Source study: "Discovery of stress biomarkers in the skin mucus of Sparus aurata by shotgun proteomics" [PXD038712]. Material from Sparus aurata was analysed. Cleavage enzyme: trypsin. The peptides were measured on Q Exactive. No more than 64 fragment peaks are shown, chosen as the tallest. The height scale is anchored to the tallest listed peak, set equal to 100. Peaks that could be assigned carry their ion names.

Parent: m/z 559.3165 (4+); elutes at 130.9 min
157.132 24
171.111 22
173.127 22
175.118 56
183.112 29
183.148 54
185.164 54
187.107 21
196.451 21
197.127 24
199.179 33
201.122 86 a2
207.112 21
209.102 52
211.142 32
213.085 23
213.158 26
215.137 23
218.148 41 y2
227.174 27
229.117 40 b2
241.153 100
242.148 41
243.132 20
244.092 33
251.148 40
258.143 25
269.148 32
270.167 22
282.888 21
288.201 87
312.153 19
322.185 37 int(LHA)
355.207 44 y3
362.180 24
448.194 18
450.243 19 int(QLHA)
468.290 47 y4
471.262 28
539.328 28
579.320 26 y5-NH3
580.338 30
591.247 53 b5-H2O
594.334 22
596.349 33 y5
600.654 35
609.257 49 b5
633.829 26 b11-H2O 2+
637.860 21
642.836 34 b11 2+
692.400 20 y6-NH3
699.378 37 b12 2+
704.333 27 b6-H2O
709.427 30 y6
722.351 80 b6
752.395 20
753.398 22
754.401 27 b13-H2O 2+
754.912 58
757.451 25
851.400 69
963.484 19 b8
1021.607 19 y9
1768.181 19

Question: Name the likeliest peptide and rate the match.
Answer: EVHDQLLQLHALQLQLHAK
Confidence: 99%

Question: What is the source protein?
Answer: Golgi-associated PDZ and coiled-coil motif-containing protein (GOPC, A0A671V0J4), residues 110 to 128.